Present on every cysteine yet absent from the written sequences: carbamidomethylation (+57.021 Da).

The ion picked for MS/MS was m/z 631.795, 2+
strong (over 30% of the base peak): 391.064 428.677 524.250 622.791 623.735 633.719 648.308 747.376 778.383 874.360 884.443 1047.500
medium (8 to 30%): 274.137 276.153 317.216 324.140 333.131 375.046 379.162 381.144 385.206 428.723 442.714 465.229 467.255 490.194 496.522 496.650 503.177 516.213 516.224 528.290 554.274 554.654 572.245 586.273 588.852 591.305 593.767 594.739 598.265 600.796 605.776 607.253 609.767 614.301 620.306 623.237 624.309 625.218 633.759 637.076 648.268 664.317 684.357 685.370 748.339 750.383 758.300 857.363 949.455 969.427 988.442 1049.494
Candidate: SQYHVDGSLEK
How sure: very strong
Explained intensity: 34%; Bond coverage: 6 of 10; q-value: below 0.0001; Cleavage: one end was not made by the enzyme; Order not shown by the fragments: S1-Q2, D6-S8, E10-K11
Peak annotations: y7 at 747.376; y6 at 648.308; y9 at 1047.500; y8 at 884.443; precursor-H2O 2+ at 622.791; b8 at 874.360; y9 2+ at 524.250; b8-H2O 2+ at 428.677; y8 2+ at 442.714; b3 at 379.162; b5-NH3 at 598.265; b9-H2O at 969.427; y2 at 276.153; b4 at 516.224

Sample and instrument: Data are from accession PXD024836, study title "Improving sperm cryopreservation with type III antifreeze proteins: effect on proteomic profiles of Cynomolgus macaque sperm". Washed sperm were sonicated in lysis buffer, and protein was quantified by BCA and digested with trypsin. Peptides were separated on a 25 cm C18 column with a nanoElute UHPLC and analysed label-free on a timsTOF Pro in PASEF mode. Recorded for this sample: organism: Macaca fascicularis; material: sperm. Digestion: trypsin. Mass spectrometer: timsTOF Pro.